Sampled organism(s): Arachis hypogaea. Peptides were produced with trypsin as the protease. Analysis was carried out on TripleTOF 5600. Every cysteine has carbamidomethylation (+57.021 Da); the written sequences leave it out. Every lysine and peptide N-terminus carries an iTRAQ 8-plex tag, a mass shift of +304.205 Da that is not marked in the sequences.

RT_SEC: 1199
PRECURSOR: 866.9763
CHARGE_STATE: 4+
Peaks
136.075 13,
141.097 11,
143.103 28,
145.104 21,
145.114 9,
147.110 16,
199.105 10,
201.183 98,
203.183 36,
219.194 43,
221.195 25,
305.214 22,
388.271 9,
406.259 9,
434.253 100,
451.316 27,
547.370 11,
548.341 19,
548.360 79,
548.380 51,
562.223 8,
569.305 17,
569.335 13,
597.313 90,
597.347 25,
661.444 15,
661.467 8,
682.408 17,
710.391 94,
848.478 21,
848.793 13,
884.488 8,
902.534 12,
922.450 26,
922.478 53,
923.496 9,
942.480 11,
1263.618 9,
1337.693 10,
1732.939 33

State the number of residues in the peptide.
The peptide has 19 residues.

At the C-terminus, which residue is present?
Lysine, written K.

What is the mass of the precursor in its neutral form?
With 1.00728 as the proton mass, (m/z − 1.00728) × 4 = 3463.876 Da.

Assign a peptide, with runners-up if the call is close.
EYIPDPEDKKPEGYDDIPK (0.99)

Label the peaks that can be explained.
434.253 -> b1 | 710.391 -> b3 | 597.313 -> b2 | 922.478 -> b5 | 548.380 -> y2 | 1732.939 -> prec 2+ | 451.316 -> y1 | 305.214 -> tag ion | 848.478 -> y14 3+ | 682.408 -> a3 | 661.444 -> y3 | 569.335 -> a2 | 136.075 -> imm. Y | 1337.693 -> y9 | 1263.618 -> b8 | 406.259 -> a1

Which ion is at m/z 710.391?
The ion at m/z 710.391 is b3, corresponding to the first 3 residues (EYI), charge 1+.

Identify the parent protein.
Calreticulin (Ahy_A09g044816, A0A445BKU9), residues 228 to 246; it is shared, with other genes numbering 1.

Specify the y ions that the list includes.
y1, y2, y3, y9 and y14.